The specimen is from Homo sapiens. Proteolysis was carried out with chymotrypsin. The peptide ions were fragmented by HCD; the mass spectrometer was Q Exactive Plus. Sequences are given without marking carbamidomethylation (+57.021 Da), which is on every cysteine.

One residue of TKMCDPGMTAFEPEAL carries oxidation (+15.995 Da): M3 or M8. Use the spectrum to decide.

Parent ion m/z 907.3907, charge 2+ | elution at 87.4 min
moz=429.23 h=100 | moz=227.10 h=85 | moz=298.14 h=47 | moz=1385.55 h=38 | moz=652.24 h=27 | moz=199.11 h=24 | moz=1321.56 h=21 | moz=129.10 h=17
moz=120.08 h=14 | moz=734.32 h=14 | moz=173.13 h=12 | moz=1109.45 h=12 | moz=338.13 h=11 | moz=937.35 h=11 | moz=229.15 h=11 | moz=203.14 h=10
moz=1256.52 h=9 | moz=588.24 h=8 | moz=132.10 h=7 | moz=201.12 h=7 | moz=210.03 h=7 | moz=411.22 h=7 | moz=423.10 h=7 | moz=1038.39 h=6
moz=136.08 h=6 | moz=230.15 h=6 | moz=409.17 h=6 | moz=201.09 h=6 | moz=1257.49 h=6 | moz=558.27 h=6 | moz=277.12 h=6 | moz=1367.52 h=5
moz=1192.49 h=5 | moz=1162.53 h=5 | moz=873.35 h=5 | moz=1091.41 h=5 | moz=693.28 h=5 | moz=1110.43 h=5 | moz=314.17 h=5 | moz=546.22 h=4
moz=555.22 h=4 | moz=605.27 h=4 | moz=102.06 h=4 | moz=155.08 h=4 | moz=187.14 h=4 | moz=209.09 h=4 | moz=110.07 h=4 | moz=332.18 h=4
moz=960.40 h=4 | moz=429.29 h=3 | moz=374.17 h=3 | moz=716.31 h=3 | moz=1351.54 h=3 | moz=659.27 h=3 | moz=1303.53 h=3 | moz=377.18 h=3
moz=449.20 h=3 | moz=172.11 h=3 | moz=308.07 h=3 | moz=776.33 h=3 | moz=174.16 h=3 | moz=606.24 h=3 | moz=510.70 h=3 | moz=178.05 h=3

b3 at 377.18, b5 at 652.24 and y11 at 1162.53 will fit M3 but will not fit M8. Site: M3. Peptide: TKM(ox)CDPGMTAFEPEAL.

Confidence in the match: 0.99
Peaks accounted for: 102.06 [imm(E)], 120.08 [imm(F)], 132.10 [y1], 155.08 [internal PG], 199.11 [internal EP-CO], 201.09 [internal EA], 203.14 [y2], 209.09 [internal EP-H2O], 227.10 [internal EP], 230.15 [b2], 277.12 [internal FE], 298.14 [internal PEA], 308.07 [internal M(ox)C], 314.17 [y3-H2O], 332.18 [y3], 374.17 [internal FEP], 377.18 [b3], 411.22 [y4-H2O], 423.10 [internal M(ox)CD], 429.23 [y4], 449.20 [internal TAFE], 510.70 [b9-H2O^2], 546.22 [b10-H2O^2], 555.22 [b10^2], 558.27 [y5], 588.24 [b5-CH4SO], 605.27 [internal PGMTAF], 652.24 [b5], 693.28 [b12^2], 873.35 [b8-CH4SO], 937.35 [b8], 1038.39 [b9], 1091.41 [b10-H2O], 1109.45 [b10], 1162.53 [y11], 1256.52 [b11], 1367.52 [b12-H2O], 1385.55 [b12]